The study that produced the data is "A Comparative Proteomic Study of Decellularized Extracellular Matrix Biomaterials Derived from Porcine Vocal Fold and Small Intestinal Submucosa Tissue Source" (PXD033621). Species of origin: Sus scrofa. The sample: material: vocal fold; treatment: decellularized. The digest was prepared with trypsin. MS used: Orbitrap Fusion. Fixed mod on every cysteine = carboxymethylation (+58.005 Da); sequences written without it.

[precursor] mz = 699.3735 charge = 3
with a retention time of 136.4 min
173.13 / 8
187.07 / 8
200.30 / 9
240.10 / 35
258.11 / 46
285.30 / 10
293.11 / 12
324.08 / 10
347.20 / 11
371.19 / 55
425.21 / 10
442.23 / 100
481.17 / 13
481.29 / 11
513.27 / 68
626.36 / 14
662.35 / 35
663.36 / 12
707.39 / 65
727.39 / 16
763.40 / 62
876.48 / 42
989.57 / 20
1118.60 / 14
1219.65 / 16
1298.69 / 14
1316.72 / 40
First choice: [Formyl]-ASALAAIGPPTELLTSEVTAR, 0.85; else something else, 0.15
Chemical formula: C91H154N24O32; Monoisotopic mass: 2095.1161 Da; Precursor mass error: -8.3 ppm; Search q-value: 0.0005
Identified fragments:
347.20	y3
662.35	y6
763.40	y7
876.48	y8
989.57	y9
1118.60	y10
1219.65	y11
1316.72	y12
707.39	y13^2
187.07	b2
258.11	b3
371.19	b4
442.23	b5
513.27	b6
626.36	b7
1298.69	y12-H2O
727.39	y14-NH3^2
240.10	b3-H2O
425.21	int. PPTE